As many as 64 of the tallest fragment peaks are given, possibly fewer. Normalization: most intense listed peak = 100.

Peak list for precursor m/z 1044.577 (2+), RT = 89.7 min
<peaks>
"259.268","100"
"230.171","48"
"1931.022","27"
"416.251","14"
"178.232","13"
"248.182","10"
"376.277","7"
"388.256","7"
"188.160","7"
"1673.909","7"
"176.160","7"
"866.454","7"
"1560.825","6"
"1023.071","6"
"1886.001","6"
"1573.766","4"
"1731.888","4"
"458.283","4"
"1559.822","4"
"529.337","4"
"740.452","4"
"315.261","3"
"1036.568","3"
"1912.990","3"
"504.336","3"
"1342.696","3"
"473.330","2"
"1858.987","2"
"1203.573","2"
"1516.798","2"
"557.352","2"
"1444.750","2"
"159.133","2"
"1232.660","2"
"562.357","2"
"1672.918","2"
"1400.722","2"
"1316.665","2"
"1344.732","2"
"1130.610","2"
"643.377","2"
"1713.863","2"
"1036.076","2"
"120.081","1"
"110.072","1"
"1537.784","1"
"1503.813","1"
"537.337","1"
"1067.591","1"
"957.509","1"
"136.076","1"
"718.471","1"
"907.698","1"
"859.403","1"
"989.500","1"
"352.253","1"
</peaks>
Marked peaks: 376.277 [y1], 504.336 [y2], 718.471 [y4], 1130.610 [y7], 1344.732 [y9], 1559.822 [y12], 1672.918 [y13], 416.251 [b1], 529.337 [b2], 643.377 [b4], 388.256 [a1], 1036.076 [p-NH3++], 120.081 [imm. F], 230.171 [whole tag], 1560.825 [y12 iso1]
Putative peptide: [TMT6plex]-WLGGTLTNFETIQK[TMT6plex] with a sodium ion in place of a proton (+21.982 Da) (unlocalised)
Assignment confidence: weak
Not ruled out: none
Precursor neutral mass: 2087.139 Da

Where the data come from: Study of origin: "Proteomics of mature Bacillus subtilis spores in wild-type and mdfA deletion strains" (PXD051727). The material is from Bacillus subtilis PY79. Cleaved with trypsin. Tandem mass spectra were obtained on Orbitrap Fusion.